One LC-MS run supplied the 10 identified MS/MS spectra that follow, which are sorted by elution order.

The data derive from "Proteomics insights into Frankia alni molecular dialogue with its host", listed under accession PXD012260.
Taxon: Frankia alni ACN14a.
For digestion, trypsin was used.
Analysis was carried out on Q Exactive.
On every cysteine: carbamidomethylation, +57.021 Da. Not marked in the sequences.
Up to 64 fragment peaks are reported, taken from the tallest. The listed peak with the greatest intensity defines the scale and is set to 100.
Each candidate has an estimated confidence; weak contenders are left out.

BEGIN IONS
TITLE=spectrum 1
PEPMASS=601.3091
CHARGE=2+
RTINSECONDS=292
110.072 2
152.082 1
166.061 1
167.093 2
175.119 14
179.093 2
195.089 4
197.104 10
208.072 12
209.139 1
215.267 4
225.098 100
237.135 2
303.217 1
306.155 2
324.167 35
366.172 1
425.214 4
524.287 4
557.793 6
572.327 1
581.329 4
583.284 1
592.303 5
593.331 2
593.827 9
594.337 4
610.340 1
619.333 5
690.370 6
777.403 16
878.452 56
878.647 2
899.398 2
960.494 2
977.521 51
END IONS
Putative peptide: SHVTSACGVKR
How sure: 0.99
Intensity explained: 85% | Organism: Frankia alni
What each peak is:
- y(1), 175.119
- y(2), 303.217
- y(5), 619.333
- y(6), 690.370
- y(7), 777.403
- y(8), 878.452
- y(9), 977.521
- y(10) 2+, 557.793
- b(2), 225.098
- b(3), 324.167
- b(4), 425.214
- b(6), 583.284
- b(9), 899.398
- y(9)-NH3, 960.494
- b(3)-H2O, 306.155
- a(2), 197.104
- precursor-H2O 2+, 592.303
- internal-HV-CO, 209.139
- internal-HV, 237.135
- imm(H), 110.072

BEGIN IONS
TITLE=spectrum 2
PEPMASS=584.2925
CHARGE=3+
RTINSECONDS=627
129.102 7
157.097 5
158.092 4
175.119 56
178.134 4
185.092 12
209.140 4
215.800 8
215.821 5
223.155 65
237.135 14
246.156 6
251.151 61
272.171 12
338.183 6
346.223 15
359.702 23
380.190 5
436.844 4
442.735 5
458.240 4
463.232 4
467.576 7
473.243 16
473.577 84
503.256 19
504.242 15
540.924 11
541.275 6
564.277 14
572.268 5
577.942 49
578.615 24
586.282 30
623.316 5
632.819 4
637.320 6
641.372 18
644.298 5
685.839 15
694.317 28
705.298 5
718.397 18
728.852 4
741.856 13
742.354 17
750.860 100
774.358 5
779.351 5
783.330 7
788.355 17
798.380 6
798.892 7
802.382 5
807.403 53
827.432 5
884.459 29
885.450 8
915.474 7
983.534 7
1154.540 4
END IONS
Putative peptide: HLLTDNHSDSATQRR
How sure: 0.90
Intensity explained: 51% | Organism: Frankia alni
What each peak is:
- y(1), 175.119
- y(6), 718.397
- y(6) 2+, 359.702
- y(10) 2+, 586.282
- y(12) 2+, 694.317
- y(13) 2+, 750.860
- y(14) 2+, 807.403
- b(2), 251.151
- y(1)-NH3, 158.092
- y(10)-NH3, 1154.540
- y(13)-H2O 2+, 741.856
- y(13)-NH3 2+, 742.354
- y(14)-NH3 2+, 798.892
- b(3)-H2O, 346.223
- a(2), 223.155
- precursor-NH3 3+, 578.615

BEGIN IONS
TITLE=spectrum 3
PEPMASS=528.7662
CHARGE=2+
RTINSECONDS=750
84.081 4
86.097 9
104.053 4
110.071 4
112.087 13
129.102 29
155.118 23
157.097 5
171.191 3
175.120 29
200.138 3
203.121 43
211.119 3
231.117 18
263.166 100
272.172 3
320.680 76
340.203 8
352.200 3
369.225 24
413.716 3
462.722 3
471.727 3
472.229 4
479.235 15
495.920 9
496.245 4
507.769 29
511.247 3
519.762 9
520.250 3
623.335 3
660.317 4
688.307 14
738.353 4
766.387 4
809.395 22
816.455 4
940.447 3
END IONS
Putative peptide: VMADDRPPR
How sure: 0.99
Intensity explained: 72% | Organism: Frankia alni
What each peak is:
- y(1), 175.120
- y(2), 272.172
- y(3), 369.225
- y(4) 2+, 263.166
- y(5) 2+, 320.680
- y(7) 2+, 413.716
- y(8) 2+, 479.235
- b(2), 231.117
- b(6), 688.307
- y(3)-NH3, 352.200
- y(5)-NH3, 623.335
- y(6)-NH3, 738.353
- y(7)-NH3, 809.395
- y(8)-NH3, 940.447
- a(2), 203.121
- a(6), 660.317
- precursor-H2O 2+, 519.762
- precursor-NH3 2+, 520.250
- imm(M), 104.053
- imm(R-NH3), 112.087

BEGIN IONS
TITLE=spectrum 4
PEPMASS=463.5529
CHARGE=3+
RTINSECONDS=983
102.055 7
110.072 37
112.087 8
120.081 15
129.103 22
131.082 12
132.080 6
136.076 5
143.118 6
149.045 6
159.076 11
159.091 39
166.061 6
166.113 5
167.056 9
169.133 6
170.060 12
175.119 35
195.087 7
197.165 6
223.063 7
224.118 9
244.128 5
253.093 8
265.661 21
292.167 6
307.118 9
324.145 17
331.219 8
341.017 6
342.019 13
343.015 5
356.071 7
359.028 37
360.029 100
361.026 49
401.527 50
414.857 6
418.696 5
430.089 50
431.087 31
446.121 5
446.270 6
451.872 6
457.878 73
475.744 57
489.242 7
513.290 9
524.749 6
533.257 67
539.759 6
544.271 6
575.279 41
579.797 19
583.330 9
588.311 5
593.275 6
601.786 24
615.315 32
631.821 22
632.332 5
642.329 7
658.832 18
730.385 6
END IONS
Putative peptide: WHDGSFEAQRR
How sure: 0.99
Intensity explained: 43% | Organism: Frankia alni
What each peak is:
- y(1), 175.119
- y(2), 331.219
- y(2) 2+, 166.113
- y(4) 2+, 265.661
- y(8) 2+, 475.744
- y(9) 2+, 533.257
- y(10) 2+, 601.786
- y(10) 3+, 401.527
- b(2), 324.145
- y(4)-NH3, 513.290
- y(5)-NH3, 642.329
- y(9)-NH3 2+, 524.749
- y(10)-NH3 2+, 593.275
- precursor-NH3 3+, 457.878
- imm(E), 102.055
- imm(H), 110.072
- imm(R-NH3), 112.087
- imm(F), 120.081
- imm(W), 159.091

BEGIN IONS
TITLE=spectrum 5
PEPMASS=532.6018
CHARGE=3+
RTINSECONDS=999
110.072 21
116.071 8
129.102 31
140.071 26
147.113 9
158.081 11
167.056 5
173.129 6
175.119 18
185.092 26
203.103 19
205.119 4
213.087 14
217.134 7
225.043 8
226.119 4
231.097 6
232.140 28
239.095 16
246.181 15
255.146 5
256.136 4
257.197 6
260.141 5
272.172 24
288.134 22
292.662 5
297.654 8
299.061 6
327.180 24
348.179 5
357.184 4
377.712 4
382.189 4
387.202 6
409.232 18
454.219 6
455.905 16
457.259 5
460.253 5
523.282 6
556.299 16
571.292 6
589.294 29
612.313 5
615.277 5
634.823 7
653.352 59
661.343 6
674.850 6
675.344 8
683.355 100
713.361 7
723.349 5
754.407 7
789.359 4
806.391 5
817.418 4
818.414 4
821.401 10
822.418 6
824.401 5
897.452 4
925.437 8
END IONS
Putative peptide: ETPQRETTPFHPR
How sure: 0.99
Intensity explained: 51% | Organism: Frankia alni
What each peak is:
- y(1), 175.119
- y(2), 272.172
- y(3), 409.232
- y(3) 2+, 205.119
- y(4), 556.299
- y(5), 653.352
- y(5) 2+, 327.180
- y(6), 754.407
- y(10) 2+, 634.823
- y(11) 2+, 683.355
- y(11) 3+, 455.905
- b(2), 231.097
- b(5), 612.313
- y(2)-NH3, 255.146
- b(2)-H2O, 213.087
- b(5)-H2O 2+, 297.654
- b(6)-H2O, 723.349
- b(8)-H2O, 925.437
- a(2), 203.103
- internal-PQ, 226.119
- internal-PFH, 382.189
- internal-RET, 387.202
- internal-PQRETT, 713.361
- imm(H), 110.072

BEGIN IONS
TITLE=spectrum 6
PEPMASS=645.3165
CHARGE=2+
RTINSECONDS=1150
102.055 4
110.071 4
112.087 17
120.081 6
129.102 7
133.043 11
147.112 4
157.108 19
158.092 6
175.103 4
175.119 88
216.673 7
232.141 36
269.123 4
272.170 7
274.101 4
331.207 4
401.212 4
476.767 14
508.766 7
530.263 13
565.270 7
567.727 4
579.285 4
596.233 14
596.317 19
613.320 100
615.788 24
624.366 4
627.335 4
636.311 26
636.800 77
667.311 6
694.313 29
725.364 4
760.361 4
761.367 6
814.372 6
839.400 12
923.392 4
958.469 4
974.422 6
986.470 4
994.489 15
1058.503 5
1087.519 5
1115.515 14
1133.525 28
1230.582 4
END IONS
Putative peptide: RPINDENFER
How sure: 0.99
Intensity explained: 53% | Organism: Frankia alni
What each peak is:
- y(1), 175.119
- y(4), 565.270
- y(5), 694.313
- y(7), 923.392
- y(9), 1133.525
- b(5), 596.317
- b(6), 725.364
- b(7), 839.400
- b(8), 986.470
- b(9), 1115.515
- y(1)-H2O, 157.108
- y(1)-NH3, 158.092
- b(5)-NH3, 579.285
- a(9), 1087.519
- precursor-H2O 2+, 636.311
- precursor-NH3 2+, 636.800
- imm(E), 102.055
- imm(R-NH3), 112.087
- imm(F), 120.081

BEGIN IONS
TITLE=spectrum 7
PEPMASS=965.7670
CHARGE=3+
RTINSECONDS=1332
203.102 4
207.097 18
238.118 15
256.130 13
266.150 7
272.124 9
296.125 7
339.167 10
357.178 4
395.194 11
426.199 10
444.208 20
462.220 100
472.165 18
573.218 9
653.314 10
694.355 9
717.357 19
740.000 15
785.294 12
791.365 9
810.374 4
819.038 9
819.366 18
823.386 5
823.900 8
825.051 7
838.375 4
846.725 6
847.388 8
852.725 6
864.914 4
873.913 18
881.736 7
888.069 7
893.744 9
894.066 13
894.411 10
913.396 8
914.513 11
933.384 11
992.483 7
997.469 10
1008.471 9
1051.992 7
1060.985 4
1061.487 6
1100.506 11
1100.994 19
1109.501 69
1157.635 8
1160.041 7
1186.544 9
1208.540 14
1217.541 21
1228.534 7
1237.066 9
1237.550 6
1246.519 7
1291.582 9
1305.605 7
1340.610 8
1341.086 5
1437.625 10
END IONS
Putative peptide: DTPPAEGGGKSPGGPTDKPDTPGDSDPGTTS
How sure: 0.90
Intensity explained: 42% | Organism: Frankia alni
What each peak is:
- y(2), 207.097
- y(5), 462.220
- y(10), 933.384
- y(13), 1246.519
- y(28) 2+, 1291.582
- y(29) 3+, 893.744
- b(11), 997.469
- b(14), 1208.540
- b(15), 1305.605
- b(15) 2+, 653.314
- b(19) 2+, 873.913
- b(25) 2+, 1160.041
- b(26) 2+, 1217.541
- y(5)-H2O, 444.208
- b(3)-H2O, 296.125
- b(19)-H2O 2+, 864.914
- internal-GPT-H2O, 238.118
- internal-GPT, 256.130
- internal-PPA, 266.150
- internal-PGTT, 357.178
- internal-PPAE, 395.194

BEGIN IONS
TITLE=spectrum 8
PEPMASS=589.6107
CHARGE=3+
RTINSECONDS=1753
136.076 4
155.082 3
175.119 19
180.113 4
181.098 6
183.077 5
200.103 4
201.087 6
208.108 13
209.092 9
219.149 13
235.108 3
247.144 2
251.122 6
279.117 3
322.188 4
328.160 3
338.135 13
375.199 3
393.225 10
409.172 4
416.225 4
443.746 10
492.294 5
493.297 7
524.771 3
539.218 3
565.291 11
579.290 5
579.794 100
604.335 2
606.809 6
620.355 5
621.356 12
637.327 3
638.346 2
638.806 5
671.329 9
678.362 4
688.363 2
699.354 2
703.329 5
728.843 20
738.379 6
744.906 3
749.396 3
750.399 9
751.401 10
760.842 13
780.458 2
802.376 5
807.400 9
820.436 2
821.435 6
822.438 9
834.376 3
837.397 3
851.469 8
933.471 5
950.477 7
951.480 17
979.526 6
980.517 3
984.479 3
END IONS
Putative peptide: VFDEM(ox)GADAVAEANRR
How sure: 0.90
Intensity explained: 26% | Organism: Frankia alni
What each peak is:
- y(1), 175.119
- y(8) 2+, 443.746
- y(11) 2+, 565.291
- y(12) 2+, 638.806
- y(13) 2+, 703.329
- y(14) 2+, 760.842
- y(15) 2+, 834.376
- b(2), 247.144
- y(6)-NH3, 699.354
- y(9)-NH3, 984.479
- y(12)-CH4SO 2+, 606.809
- y(13)-CH4SO 2+, 671.329
- y(14)-CH4SO 2+, 728.843
- y(15)-CH4SO 2+, 802.376
- a(2), 219.149
Probably mixed in: TDGVEVYPGSR, charge 2, m/z 590.29; its peaks: y(4) 416.225, y(5) 579.290, y(6) 678.362, y(7) 807.400

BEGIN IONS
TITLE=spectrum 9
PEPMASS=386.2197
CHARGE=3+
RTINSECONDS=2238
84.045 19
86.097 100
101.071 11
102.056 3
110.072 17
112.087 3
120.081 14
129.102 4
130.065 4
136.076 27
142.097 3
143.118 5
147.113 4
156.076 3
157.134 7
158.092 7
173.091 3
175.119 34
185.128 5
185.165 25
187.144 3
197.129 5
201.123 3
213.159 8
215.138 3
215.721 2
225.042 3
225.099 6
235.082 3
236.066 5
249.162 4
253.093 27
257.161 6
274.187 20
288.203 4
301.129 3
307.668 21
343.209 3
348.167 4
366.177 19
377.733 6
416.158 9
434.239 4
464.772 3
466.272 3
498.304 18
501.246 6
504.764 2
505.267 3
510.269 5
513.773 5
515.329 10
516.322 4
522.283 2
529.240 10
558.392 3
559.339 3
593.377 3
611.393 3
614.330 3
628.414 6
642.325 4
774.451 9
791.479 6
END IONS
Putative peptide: LDHYLQLVR
How sure: 0.99
Intensity explained: 74%
What each peak is:
- y(1), 175.119
- y(2), 274.187
- y(4), 515.329
- y(5), 628.414
- y(6), 791.479
- y(7) 2+, 464.772
- y(8) 2+, 522.283
- b(3), 366.177
- b(4), 529.240
- b(5), 642.325
- y(1)-NH3, 158.092
- y(2)-NH3, 257.161
- y(4)-NH3, 498.304
- y(5)-NH3, 611.393
- y(6)-NH3, 774.451
- y(8)-NH3 2+, 513.773
- b(3)-H2O, 348.167
- a(2), 201.123
- a(4), 501.246
- a(5), 614.330
- internal-LV-CO, 185.165
- internal-LV, 213.159
- internal-DH-CO, 225.099
- internal-DH, 253.093
- internal-HY, 301.129
- internal-DHY, 416.158
- imm(Q-NH3), 84.045
- imm(L/I), 86.097
- imm(Q), 101.071
- imm(H), 110.072
- imm(R-NH3), 112.087
- imm(Y), 136.076

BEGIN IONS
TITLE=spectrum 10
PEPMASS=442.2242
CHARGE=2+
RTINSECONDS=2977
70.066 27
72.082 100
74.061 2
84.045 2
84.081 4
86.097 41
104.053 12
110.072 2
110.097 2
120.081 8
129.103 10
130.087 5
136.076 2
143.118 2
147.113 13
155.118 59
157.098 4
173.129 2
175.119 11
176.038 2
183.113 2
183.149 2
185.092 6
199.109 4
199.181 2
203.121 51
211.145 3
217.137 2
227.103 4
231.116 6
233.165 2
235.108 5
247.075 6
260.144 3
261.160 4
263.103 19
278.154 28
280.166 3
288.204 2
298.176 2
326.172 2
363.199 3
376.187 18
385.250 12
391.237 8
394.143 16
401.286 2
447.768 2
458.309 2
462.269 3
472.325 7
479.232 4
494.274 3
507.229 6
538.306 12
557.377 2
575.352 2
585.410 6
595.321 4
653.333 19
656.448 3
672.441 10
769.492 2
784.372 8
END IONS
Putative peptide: VMDFLMK
How sure: 0.99
Intensity explained: 65% | Organism: Frankia alni
What each peak is:
- y(1), 147.113
- y(2), 278.154
- y(3), 391.237
- y(4), 538.306
- y(5), 653.333
- y(6), 784.372
- b(2), 231.116
- y(1)-H2O, 129.103
- y(1)-NH3, 130.087
- y(2)-H2O, 260.144
- a(2), 203.121
- internal-FL-CO, 233.165
- internal-DF-CO, 235.108
- internal-MD, 247.075
- internal-FL, 261.160
- internal-DF, 263.103
- internal-DFL, 376.187
- internal-MDF, 394.143
- internal-MDFL, 507.229
- imm(V), 72.082
- imm(K-NH3), 84.081
- imm(L/I), 86.097
- imm(M), 104.053
- imm(F), 120.081